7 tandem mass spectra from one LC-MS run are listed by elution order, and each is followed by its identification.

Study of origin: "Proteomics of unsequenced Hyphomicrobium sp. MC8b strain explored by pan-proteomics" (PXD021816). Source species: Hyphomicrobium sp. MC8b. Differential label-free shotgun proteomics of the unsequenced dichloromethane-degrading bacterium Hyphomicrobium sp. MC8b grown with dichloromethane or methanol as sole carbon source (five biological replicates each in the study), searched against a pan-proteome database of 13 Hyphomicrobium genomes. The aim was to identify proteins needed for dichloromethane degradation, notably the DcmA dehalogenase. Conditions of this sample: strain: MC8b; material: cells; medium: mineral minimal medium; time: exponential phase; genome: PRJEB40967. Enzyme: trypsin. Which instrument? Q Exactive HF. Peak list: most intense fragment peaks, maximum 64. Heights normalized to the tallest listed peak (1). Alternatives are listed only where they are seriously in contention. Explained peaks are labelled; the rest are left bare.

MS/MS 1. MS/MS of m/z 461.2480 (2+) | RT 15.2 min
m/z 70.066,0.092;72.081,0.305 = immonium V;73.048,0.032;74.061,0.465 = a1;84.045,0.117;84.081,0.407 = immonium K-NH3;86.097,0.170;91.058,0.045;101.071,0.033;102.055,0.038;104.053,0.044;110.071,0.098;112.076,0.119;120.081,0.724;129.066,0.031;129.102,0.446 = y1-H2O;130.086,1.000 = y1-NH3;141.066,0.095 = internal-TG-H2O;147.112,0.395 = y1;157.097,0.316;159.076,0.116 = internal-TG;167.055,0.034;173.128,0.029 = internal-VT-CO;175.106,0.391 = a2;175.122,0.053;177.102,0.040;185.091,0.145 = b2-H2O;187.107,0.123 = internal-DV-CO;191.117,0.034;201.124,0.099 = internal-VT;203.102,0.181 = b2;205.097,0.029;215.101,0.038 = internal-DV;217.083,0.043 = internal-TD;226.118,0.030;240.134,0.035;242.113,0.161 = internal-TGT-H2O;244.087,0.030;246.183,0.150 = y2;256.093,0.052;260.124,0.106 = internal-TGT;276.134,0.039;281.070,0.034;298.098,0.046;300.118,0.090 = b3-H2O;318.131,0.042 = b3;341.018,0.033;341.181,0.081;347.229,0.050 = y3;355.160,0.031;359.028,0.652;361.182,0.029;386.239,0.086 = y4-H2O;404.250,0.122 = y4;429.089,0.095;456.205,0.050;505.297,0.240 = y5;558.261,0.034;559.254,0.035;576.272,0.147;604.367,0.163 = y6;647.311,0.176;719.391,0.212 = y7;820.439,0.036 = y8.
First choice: TTDVTGTVK (99%)

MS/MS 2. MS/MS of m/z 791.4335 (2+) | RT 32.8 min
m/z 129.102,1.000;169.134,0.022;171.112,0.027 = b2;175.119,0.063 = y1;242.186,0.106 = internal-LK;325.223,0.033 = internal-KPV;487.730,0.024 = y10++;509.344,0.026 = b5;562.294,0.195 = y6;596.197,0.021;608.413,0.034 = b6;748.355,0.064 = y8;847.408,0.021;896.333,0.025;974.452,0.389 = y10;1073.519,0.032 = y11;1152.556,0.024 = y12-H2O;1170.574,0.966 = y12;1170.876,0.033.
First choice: LGLKPVPEADTAGSAR (90%)

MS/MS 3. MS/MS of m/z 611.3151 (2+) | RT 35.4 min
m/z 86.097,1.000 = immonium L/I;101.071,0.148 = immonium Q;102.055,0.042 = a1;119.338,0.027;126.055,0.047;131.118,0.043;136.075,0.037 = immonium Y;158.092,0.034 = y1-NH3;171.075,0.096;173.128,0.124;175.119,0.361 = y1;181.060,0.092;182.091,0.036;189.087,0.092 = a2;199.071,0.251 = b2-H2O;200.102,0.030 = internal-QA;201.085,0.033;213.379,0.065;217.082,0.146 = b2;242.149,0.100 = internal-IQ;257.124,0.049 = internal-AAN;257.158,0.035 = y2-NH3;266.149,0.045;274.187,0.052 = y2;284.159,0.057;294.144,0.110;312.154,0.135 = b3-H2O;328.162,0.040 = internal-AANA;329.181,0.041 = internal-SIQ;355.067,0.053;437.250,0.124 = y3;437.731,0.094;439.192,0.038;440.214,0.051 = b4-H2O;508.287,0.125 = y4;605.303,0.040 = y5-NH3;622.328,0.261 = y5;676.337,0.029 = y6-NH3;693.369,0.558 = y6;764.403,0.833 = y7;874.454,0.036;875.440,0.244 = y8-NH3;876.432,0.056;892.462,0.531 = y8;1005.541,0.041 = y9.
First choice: ESIQAANAYVR (99%)

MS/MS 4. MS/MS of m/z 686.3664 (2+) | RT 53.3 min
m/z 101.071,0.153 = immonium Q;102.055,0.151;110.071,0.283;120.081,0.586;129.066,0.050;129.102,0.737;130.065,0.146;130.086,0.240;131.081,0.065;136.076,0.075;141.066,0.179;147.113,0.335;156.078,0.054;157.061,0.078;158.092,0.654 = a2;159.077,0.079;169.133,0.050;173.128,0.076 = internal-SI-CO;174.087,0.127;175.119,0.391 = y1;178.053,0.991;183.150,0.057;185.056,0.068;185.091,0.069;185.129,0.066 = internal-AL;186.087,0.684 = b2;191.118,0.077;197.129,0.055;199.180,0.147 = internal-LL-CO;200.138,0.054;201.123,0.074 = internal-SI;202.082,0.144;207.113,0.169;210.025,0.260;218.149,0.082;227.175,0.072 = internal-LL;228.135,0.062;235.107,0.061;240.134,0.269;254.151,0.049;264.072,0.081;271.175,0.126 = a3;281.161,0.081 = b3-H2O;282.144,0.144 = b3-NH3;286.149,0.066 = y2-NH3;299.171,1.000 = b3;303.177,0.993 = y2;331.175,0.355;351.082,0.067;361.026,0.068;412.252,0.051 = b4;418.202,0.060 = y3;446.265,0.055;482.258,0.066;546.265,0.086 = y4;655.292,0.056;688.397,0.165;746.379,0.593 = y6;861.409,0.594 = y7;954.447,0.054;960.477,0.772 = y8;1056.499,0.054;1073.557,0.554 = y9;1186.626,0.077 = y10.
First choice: NALLVDSIQDQR (99%)

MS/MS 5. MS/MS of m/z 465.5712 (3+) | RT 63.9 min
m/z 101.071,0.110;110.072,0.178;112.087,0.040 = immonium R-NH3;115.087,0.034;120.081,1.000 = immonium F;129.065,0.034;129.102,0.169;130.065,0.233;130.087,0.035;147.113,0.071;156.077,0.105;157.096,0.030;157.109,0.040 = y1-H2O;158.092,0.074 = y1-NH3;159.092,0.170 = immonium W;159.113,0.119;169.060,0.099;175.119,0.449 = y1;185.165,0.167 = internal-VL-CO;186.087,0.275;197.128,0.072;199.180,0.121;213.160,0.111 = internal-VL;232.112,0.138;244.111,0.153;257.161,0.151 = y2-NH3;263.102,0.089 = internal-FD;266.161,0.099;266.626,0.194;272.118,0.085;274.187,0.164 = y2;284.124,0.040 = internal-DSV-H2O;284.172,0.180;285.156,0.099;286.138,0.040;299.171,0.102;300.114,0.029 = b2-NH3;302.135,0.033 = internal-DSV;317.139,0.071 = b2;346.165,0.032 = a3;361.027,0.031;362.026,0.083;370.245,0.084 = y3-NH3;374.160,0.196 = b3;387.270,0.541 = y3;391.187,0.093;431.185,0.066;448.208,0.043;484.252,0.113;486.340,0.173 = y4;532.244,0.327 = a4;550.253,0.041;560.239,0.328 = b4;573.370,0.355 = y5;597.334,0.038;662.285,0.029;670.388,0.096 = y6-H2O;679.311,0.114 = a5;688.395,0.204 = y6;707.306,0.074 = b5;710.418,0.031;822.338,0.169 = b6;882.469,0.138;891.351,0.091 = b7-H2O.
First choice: RC[Carbamidomethyl]GWFDSVLVR (99%)

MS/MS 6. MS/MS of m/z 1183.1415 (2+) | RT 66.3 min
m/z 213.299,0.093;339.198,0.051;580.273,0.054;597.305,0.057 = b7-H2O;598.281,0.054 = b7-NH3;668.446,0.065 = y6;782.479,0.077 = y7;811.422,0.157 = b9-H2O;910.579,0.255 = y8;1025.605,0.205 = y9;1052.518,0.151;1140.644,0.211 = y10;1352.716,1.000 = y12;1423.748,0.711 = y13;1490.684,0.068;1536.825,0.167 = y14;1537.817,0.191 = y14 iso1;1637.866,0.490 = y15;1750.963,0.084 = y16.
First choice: AITNGSAITIAPDDDKNPVIALR (90%)

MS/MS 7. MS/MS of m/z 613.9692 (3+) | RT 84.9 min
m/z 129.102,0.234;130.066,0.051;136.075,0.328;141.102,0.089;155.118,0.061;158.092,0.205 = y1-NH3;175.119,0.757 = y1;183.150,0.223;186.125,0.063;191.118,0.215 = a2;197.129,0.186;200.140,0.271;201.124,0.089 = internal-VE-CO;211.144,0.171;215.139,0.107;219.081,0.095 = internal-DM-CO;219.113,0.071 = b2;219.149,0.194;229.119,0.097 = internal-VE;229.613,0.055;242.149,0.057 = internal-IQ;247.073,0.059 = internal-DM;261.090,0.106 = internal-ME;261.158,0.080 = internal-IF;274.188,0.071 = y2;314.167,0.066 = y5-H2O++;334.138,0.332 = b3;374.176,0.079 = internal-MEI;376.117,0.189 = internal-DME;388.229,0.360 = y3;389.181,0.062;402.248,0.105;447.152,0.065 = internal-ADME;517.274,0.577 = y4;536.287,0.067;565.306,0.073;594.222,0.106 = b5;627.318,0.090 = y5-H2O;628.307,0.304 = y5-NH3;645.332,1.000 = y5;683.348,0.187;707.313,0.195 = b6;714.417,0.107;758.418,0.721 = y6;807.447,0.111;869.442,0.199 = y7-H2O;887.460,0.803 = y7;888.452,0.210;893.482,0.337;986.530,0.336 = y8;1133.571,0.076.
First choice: FADMEIFVEIQENVR (99%)